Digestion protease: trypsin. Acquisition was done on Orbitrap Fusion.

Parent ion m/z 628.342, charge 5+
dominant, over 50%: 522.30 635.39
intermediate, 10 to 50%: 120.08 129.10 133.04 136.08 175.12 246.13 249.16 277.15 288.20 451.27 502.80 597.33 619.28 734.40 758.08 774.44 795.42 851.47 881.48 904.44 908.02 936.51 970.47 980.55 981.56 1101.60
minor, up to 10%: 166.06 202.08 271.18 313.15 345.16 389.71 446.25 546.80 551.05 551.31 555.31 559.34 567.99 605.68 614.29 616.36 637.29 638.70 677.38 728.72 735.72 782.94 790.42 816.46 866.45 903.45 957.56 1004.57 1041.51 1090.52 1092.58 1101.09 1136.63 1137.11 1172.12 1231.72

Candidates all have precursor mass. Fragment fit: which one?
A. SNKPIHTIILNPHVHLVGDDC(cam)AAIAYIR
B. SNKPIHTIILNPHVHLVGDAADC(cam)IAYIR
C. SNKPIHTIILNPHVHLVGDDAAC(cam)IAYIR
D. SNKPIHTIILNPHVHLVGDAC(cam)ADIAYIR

The answer is C. Matched b and y ions per candidate: 22 for A, 22 for B, 26 for C and 20 for D.

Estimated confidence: 0.99
Interpreted peaks:
133.04  imm. C(cam)
136.08  imm. Y
175.12  y(1)
202.08  b(2)
249.16  int. YI-CO
271.18  y(2)-NH3
277.15  int. YI
288.20  y(2)
313.15  b(3)-NH3
345.16  int. AC(cam)I
389.71  b(7)^2+
446.25  b(8)^2+
451.27  y(3)
502.80  b(9)^2+
522.30  y(4)
559.34  b(10)^2+
567.99  b(15)^3+
605.68  b(16)^3+
616.36  b(11)^2+
635.39  y(5)
638.70  b(17)^3+
677.38  b(6)
734.40  b(20)^3+
758.08  b(21)^3+
774.44  b(14)-NH3^2+
782.94  b(14)^2+
795.42  y(6)
851.47  b(15)^2+
866.45  y(7)
908.02  b(16)^2+
957.56  b(17)^2+
1092.58  b(20)-NH3^2+
1101.09  b(20)^2+
1172.12  b(22)^2+
1231.72  b(11)